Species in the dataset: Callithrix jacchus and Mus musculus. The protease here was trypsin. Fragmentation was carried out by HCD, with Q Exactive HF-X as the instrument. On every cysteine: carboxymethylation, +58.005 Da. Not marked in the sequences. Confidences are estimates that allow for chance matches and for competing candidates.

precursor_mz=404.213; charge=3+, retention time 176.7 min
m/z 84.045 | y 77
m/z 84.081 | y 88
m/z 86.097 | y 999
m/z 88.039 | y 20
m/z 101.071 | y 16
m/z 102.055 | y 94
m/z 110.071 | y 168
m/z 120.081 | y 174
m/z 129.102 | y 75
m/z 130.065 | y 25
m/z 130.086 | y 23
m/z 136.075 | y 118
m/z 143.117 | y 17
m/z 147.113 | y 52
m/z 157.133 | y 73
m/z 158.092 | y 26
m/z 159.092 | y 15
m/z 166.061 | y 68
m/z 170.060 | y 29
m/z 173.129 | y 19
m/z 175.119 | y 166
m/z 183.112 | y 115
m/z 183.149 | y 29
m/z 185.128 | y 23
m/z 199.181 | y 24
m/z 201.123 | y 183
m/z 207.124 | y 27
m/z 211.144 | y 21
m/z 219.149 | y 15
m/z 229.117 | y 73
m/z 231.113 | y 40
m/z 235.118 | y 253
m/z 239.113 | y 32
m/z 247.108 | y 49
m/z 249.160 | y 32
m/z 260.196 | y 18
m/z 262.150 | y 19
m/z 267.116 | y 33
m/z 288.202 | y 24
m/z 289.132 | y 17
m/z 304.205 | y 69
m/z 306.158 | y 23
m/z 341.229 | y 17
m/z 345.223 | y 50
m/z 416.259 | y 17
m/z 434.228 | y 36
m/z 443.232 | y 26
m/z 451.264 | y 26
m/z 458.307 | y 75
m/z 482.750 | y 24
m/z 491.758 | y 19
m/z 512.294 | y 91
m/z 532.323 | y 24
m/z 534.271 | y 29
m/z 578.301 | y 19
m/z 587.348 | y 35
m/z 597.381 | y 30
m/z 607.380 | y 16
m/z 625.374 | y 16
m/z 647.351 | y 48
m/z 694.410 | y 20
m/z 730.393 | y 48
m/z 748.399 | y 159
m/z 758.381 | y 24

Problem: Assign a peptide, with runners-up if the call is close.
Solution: LDPHTLEVMR - 0.99

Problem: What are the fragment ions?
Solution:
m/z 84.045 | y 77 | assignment immonium E-H2O
m/z 84.081 | y 88 | assignment n/a
m/z 86.097 | y 999 | assignment immonium L/I
m/z 88.039 | y 20 | assignment immonium D
m/z 101.071 | y 16 | assignment n/a
m/z 102.055 | y 94 | assignment immonium E
m/z 110.071 | y 168 | assignment immonium H
m/z 120.081 | y 174 | assignment n/a
m/z 129.102 | y 75 | assignment n/a
m/z 130.065 | y 25 | assignment n/a
m/z 130.086 | y 23 | assignment n/a
m/z 136.075 | y 118 | assignment n/a
m/z 143.117 | y 17 | assignment n/a
m/z 147.113 | y 52 | assignment n/a
m/z 157.133 | y 73 | assignment n/a
m/z 158.092 | y 26 | assignment y1-NH3
m/z 159.092 | y 15 | assignment n/a
m/z 166.061 | y 68 | assignment n/a
m/z 170.060 | y 29 | assignment n/a
m/z 173.129 | y 19 | assignment n/a
m/z 175.119 | y 166 | assignment y1
m/z 183.112 | y 115 | assignment n/a
m/z 183.149 | y 29 | assignment n/a
m/z 185.128 | y 23 | assignment n/a
m/z 199.181 | y 24 | assignment n/a
m/z 201.123 | y 183 | assignment a2
m/z 207.124 | y 27 | assignment int. PH-CO
m/z 211.144 | y 21 | assignment n/a
m/z 219.149 | y 15 | assignment n/a
m/z 229.117 | y 73 | assignment b2
m/z 231.113 | y 40 | assignment int. VM
m/z 235.118 | y 253 | assignment int. PH
m/z 239.113 | y 32 | assignment int. HT
m/z 247.108 | y 49 | assignment n/a
m/z 249.160 | y 32 | assignment n/a
m/z 260.196 | y 18 | assignment n/a
m/z 262.150 | y 19 | assignment n/a
m/z 267.116 | y 33 | assignment n/a
m/z 288.202 | y 24 | assignment n/a
m/z 289.132 | y 17 | assignment y2-NH3
m/z 304.205 | y 69 | assignment n/a
m/z 306.158 | y 23 | assignment y2
m/z 341.229 | y 17 | assignment n/a
m/z 345.223 | y 50 | assignment n/a
m/z 416.259 | y 17 | assignment n/a
m/z 434.228 | y 36 | assignment y7-H2O++
m/z 443.232 | y 26 | assignment y7++
m/z 451.264 | y 26 | assignment n/a
m/z 458.307 | y 75 | assignment n/a
m/z 482.750 | y 24 | assignment y8-H2O++
m/z 491.758 | y 19 | assignment y8++
m/z 512.294 | y 91 | assignment n/a
m/z 532.323 | y 24 | assignment n/a
m/z 534.271 | y 29 | assignment y4
m/z 578.301 | y 19 | assignment n/a
m/z 587.348 | y 35 | assignment n/a
m/z 597.381 | y 30 | assignment n/a
m/z 607.380 | y 16 | assignment n/a
m/z 625.374 | y 16 | assignment n/a
m/z 647.351 | y 48 | assignment y5
m/z 694.410 | y 20 | assignment n/a
m/z 730.393 | y 48 | assignment y6-H2O
m/z 748.399 | y 159 | assignment y6
m/z 758.381 | y 24 | assignment n/a
Likely also present: RAIGNIELGIR (3+), giving 288.202 y2, 341.229 b3, 345.223 y3, 458.307 y4, 512.294 b5, 587.348 y5, 625.374 b6